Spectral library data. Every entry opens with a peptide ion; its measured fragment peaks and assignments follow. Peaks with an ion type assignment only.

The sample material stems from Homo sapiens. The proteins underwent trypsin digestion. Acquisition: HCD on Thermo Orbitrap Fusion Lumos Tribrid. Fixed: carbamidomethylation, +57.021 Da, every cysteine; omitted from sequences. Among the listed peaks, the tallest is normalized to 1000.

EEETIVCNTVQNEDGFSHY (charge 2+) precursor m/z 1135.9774
1195.498 , 176 [y10] / 1096.424 , 129 [y9] / 1079.407 , 303 [y9-17] / 1078.416 , 132 [y9-18] / 968.370 , 380 [y8] /
854.333 , 228 [y7] / 836.320 , 135 [y7-18] / 725.288 , 321 [y6] / 610.262 , 665 [y5] / 584.258 , 358 [b5-18] /
489.184 , 239 [b4] / 471.172 , 1000 [b4-18] / 429.190 , 172 [int(GFSH)] / 406.172 , 413 [y3] / 388.138 , 222 [b3] /
376.128 , 140 [int(CNT)] / 370.125 , 439 [b3-18] / 358.117 , 199 [int(CNT-18)] / 319.140 , 776 [y2] / 301.130 , 135 [y2-18] /
275.081 , 170 [int(CN)] / 259.092 , 490 [b2] / 241.082 , 865 [b2-18] / 231.097 , 559 [a2] / 225.098 , 341 [int(SH)] /
215.139 , 155 [int(TI)] / 187.144 , 221 [int(TI-28)] / 110.071 , 439 [H immonium]
ID confidence: almost certain, 99%